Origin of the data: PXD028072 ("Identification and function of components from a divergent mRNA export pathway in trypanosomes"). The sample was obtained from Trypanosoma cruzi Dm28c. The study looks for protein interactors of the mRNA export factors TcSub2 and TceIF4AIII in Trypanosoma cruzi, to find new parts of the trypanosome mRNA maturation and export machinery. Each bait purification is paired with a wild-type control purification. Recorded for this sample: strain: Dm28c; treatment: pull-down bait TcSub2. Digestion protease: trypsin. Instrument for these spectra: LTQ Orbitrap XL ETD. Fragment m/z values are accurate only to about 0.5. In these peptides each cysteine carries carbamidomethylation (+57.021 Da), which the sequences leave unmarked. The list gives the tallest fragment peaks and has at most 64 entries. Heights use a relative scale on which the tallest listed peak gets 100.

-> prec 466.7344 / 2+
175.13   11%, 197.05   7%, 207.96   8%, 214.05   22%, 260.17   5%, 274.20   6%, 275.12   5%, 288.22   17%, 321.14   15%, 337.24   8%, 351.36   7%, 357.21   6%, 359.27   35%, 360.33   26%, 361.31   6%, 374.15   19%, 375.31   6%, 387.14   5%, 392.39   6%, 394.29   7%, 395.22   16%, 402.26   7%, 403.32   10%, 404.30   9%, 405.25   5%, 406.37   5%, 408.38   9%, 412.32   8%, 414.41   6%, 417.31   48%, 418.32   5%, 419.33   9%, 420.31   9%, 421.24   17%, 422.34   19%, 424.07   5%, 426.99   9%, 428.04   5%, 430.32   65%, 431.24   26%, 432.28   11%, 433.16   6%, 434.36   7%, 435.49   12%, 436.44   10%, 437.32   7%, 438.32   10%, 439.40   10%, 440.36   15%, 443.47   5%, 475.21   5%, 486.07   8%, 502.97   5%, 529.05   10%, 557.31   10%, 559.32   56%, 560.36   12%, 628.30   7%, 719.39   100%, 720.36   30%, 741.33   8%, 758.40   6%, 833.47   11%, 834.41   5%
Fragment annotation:
  175.13 y1 +R
  288.22 y2 +L
  359.27 y3 +A
  430.32 y4 +A
  559.32 y5 +E
  719.39 y6 +C
  833.47 y7 +N
  417.31 y7^2+
  214.05 b2 +VN
  374.15 b3 +C
  758.40 b7
  197.05 b2-17
  357.21 b3-17
  557.31 b5-17
  628.30 b6-17
  741.33 b7-17
  475.21 a4
  375.31 b3 isotope
  431.24 y4 isotope
  560.36 y5 isotope
  720.36 y6 isotope
  834.41 y7 isotope
Top hit: VNCEAALR
Probability: 0.99
Other candidates: none
Elemental formula: C37H65N13O13S | Monoisotopic mass: 931.4546 Da | Error: -0.3 ppm | Intensity explained: 58% | From protein: Short-chain dehydrogenase (TCDM_14510, V5B6S6) | Protein positions: 154-161 | Protein's organism: Trypanosoma cruzi | Precursor neutral mass: 931.454 Da